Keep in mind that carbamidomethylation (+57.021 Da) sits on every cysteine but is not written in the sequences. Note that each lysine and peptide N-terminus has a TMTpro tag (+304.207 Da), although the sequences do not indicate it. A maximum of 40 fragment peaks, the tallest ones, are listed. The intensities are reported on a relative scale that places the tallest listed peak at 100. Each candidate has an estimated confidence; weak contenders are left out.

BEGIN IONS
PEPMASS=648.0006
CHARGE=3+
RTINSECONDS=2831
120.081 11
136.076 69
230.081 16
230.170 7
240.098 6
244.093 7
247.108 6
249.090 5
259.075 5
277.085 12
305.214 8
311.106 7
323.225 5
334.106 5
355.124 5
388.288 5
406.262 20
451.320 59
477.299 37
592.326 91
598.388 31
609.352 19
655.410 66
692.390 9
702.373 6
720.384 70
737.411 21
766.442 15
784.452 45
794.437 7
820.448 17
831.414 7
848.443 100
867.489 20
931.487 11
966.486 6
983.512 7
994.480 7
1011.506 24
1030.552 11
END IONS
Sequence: TADQQYM(ox)EGFK
Probability correct: 0.99
Formula: C73[13C]14H134N16[15N]4O27S
Calculated mass: 1940.9799 Da
Precursor mass error: +0.0 ppm
Cleavages seen: 10 of 10
Protein match: Hsp90 co-chaperone Cdc37 (Cdc37, Q63692)
Protein positions: 244-254
Taxon: Rattus norvegicus
Measured neutral mass: 1940.980 Da
Residues the ladder does not order: none
Fragment annotation:
120.081	immonium F
136.076	immonium Y
244.093	internal-DQ
249.090	internal-M(ox)E-CO
259.075	internal-M(ox)E-H2O
277.085	internal-M(ox)E
305.214	intact tag
311.106	internal-YM(ox)
334.106	internal-M(ox)EG
406.262	b1
451.320	y1
477.299	b2
592.326	b3
598.388	y2
655.410	y3
692.390	a4
702.373	b4-H2O
720.384	b4
766.442	y4-H2O
784.452	y4
820.448	a5
831.414	b5-NH3
848.443	b5
867.489	y5-CH4SO
931.487	y5
983.512	a6
994.480	b6-NH3
1011.506	b6
1030.552	y6-CH4SO

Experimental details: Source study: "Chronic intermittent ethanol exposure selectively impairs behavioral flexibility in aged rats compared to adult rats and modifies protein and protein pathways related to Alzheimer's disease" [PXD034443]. The sample under study is from Rattus norvegicus. The proteins underwent trypsin digestion. The instrument used was Q Exactive HF.